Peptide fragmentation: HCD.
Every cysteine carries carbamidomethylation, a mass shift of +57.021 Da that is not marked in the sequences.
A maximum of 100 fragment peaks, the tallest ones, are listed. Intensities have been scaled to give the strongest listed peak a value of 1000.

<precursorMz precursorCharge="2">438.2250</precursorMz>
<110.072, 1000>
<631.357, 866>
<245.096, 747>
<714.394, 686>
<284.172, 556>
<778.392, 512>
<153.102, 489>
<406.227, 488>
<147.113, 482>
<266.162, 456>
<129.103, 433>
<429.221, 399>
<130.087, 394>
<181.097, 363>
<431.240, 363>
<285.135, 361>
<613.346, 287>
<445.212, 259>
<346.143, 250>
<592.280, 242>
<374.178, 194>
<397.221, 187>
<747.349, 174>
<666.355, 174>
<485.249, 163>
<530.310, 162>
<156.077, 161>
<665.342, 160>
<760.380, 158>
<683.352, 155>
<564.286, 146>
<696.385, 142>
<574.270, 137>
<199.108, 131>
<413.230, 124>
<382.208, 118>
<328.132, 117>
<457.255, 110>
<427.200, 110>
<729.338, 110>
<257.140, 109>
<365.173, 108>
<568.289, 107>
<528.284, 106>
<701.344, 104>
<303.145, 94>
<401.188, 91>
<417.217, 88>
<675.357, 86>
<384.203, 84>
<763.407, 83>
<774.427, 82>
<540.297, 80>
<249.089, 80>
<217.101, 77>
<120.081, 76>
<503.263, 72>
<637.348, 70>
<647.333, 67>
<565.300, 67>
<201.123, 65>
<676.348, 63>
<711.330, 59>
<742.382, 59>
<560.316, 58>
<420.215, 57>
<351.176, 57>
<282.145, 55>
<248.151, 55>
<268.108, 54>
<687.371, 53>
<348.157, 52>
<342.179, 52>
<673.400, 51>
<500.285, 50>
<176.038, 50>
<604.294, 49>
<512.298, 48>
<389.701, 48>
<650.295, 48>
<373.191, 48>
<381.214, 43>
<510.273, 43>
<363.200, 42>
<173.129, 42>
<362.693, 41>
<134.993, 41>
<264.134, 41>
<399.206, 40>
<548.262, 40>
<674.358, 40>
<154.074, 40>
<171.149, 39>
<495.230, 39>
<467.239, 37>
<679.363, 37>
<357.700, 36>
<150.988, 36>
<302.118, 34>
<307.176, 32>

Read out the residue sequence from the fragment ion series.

The neutral mass calculated from the precursor m/z 438.2250 and charge 2+ is 874.435 Da.

For the y series, read from the C-terminus and start from water plus a proton (19.018):
y1 147.113: +128.095 = K
y2 284.172: +137.059 = H
y3 431.240: +147.068 = F
y4 530.310: +99.070 = V
y5 631.357: +101.047 = T
y6 778.392: +147.035 = M(+15.99)
Spacing between the final y ion and MH+: 97.05 = P

Series: b; read from: N-terminus; start: a proton (1.007):
b2 245.096: +244.089 = perhaps D + E, or M(+15.99) + P (order unknown)
b3 346.143: +101.047 = T
b4 445.212: +99.069 = V
b5 592.280: +147.068 = F
b6 729.338: +137.058 = H
MH+ - H2O - last b ion: 128.09 = K

Spectrum assigned to PM(+15.99)TVFHK (calc. 874.437 Da).

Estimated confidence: high
Fragment assignments: 110.072 Imm-H; 120.081 Imm-F; 129.103 y1-H2O; 130.087 y1-NH3; 147.113 y1; 173.129 internal-TV-CO; 181.097 b2-CH4SO; 201.123 internal-TV; 217.101 a2; 245.096 b2; 249.089 internal-M(+15.99)T; 257.140 internal-FH-CO; 266.162 y2-H2O; 282.145 b3-CH4SO; 284.172 y2; 285.135 internal-FH; 307.176 y5-H2O++; 328.132 b3-H2O; 346.143 b3; 348.157 internal-M(+15.99)TV; 357.700 y6-CH4SO++; 365.173 b6++; 381.214 b4-CH4SO; 384.203 internal-VFH; 389.701 y6++; 406.227 prec-CH4SO++; 413.230 y3-H2O; 417.217 a4; 427.200 b4-H2O; 429.221 prec-H2O++; 431.240 y3; 445.212 b4; 485.249 internal-TVFH; 495.230 internal-M(+15.99)TVF; 512.298 y4-H2O; 528.284 b5-CH4SO; 530.310 y4; 564.286 a5; 574.270 b5-H2O; 592.280 b5; 613.346 y5-H2O; 631.357 y5; 665.342 b6-CH4SO; 701.344 a6; 711.330 b6-H2O; 714.394 y6-CH4SO; 729.338 b6; 760.380 y6-H2O; 778.392 y6